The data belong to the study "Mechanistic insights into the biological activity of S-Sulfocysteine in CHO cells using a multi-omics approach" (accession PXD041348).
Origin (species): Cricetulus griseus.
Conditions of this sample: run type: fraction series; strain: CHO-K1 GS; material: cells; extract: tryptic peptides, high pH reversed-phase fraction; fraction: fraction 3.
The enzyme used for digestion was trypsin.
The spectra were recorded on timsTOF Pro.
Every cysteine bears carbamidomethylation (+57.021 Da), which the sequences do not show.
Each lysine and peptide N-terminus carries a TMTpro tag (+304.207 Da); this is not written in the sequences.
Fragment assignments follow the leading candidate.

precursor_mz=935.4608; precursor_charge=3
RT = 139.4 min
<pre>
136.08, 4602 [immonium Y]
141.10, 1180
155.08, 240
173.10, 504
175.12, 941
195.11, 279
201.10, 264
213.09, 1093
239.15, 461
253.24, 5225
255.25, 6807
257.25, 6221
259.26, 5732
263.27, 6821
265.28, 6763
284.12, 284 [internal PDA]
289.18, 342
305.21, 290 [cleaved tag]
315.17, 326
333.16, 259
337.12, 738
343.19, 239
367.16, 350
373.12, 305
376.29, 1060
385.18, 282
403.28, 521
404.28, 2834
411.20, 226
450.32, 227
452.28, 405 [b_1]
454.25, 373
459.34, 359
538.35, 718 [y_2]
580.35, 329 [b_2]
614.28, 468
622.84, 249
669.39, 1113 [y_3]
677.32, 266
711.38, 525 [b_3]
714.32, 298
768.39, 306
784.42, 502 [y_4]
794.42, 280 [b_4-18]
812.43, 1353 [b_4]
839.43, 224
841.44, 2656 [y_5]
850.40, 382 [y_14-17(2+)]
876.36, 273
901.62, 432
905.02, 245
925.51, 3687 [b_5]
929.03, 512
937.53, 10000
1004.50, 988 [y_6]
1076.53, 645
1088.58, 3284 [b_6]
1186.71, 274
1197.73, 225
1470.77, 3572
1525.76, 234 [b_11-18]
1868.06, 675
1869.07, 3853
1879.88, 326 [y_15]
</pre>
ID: FQMTLYPDATAGEAYGDMSK, 0.99
Mods: only the fixed ones
Molecular formula: C112[13C]14H192N24[15N]4O39S2
Mass error: -3.1 ppm
Matched intensity: 23%
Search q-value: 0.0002
Neutral mass: 2803.361 Da
Residues the ladder does not order: P7-A14, S19-K20